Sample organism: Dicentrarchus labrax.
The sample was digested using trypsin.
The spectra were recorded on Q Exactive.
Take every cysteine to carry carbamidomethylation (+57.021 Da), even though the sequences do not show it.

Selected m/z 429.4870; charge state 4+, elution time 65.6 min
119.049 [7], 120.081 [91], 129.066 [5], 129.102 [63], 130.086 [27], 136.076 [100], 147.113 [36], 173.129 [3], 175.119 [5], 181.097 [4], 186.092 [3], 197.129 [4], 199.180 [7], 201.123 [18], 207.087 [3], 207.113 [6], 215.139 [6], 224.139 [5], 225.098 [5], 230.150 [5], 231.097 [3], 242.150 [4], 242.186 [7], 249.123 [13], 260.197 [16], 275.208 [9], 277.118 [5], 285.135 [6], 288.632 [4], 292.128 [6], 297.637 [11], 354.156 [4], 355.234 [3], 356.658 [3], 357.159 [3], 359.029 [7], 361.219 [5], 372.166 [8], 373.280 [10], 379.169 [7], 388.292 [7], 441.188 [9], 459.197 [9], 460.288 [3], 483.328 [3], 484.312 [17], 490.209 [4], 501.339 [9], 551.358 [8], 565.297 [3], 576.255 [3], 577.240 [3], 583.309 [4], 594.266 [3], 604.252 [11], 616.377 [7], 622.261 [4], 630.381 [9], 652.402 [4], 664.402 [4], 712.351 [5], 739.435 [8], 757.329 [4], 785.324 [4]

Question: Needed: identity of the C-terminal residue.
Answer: Residue: lysine (K).

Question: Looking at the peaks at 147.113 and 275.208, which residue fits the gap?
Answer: Difference 128.095, in line with lysine (K) (residue mass 128.095).

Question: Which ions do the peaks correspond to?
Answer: 120.08 Imm-F; 129.10 y1-H2O; 130.09 y1-NH3; 136.08 Imm-Y; 147.11 y1; 197.13 int IT-H2O; 215.14 int IT; 230.15 int TK; 242.19 int IK; 249.12 a2; 275.21 y2; 277.12 b2; 361.22 y6-H2O++; 388.29 y3; 551.36 y4; 652.40 y5; 712.35 b12-NH3++; 739.44 y6

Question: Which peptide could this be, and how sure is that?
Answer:
1. FEEITKEVSTYIKK, probability 0.99
Probably co-isolated: SFHSYYQLLK (3+, m/z 429.22): 260.20 y2; 372.17 b3; 373.28 y3; 459.20 b4; 501.34 y4; 622.26 b5; 664.40 y5; 785.32 b6